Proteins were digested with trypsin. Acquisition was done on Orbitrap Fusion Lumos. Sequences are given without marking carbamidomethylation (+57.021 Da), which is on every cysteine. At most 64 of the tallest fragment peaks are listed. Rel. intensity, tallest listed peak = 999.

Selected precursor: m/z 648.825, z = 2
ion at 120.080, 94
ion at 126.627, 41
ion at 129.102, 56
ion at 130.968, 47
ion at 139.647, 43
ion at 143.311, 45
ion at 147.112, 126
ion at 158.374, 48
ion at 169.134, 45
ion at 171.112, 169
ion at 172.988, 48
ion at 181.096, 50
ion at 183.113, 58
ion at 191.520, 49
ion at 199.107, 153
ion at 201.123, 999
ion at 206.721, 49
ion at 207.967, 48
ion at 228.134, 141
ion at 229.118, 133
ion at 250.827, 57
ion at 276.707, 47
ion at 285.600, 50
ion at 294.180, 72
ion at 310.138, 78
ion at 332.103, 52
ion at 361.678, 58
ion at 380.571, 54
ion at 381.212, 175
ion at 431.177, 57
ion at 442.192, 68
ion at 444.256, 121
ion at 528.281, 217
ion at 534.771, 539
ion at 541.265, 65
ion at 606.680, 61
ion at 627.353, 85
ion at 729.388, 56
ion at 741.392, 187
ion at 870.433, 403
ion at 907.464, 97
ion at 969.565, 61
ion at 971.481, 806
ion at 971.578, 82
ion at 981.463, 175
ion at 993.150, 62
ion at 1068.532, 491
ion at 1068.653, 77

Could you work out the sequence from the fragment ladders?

With m/z 648.825 and charge 2+, the precursor has a neutral mass of 1295.635 Da.

y ions read from the C-terminal end; the starting point is water plus a proton (19.018):
y1 147.112: +128.094 = K
y2 294.180: +147.068 = F
y3 381.212: +87.032 = S
y4 528.281: +147.069 = F
y5 627.353: +99.072 = V
y6 741.392: +114.039 = N
y7 870.433: +129.041 = E
y8 971.481: +101.048 = T
y9 1068.532: +97.051 = P
End of the y ladder to MH+: 228.11 = a gap that fits D + L/I, or E + V, or M + P (order open)

These singly charged ions give only part of the sequence: [228.11]PTENVFSFK.

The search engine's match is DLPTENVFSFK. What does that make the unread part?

228.11: DL, 228.111 by calculation
Its calculated mass is 1295.640 Da, and the precursor gives 1295.635.

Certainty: high
Fragment annotation: 201.123 a2+, 971.481 y8+, 534.771 y9++, 1068.532 y9+, 870.433 y7+, 528.281 y4+, 741.392 y6+, 381.212 y3+, 171.112 internal-PT-CO, 199.107 internal-PT, 229.118 b2+, 147.112 y1+, 120.080 imm F, 627.353 y5+, 294.180 y2+, 442.192 internal-PTEN, 129.102 y1-H2O+, 181.096 internal-PT-H2O